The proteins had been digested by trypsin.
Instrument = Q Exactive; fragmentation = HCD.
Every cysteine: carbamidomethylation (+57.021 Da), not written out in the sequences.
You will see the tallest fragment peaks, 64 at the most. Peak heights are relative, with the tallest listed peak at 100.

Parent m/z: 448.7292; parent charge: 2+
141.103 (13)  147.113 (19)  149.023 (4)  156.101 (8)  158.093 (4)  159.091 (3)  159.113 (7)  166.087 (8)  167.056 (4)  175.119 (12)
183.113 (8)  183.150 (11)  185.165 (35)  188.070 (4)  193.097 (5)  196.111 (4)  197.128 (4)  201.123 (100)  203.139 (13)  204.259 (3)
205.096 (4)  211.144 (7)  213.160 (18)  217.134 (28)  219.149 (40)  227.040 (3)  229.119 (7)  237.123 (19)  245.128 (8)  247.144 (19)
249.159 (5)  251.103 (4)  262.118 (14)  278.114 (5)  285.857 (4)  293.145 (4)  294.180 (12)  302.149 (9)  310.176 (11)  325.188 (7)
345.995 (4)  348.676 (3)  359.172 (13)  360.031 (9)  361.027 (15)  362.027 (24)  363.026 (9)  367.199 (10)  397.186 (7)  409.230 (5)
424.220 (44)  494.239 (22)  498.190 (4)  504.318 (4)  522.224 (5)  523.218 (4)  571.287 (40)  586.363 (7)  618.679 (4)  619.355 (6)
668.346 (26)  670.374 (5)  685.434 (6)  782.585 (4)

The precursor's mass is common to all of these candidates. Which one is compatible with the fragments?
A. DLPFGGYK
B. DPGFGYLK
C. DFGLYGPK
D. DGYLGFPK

A = DLPFGGYK.

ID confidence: 99%
Explained peaks: 147.11 (y1+); 310.18 (y2+); 367.20 (y3+); 424.22 (y4+); 571.29 (y5+); 668.35 (y6+); 229.12 (b2+); 293.15 (y2-NH3+); 201.12 (a2+); 262.12 (int. FGG); 278.11 (int. GGY); 302.15 (int. PFG); 359.17 (int. PFGG)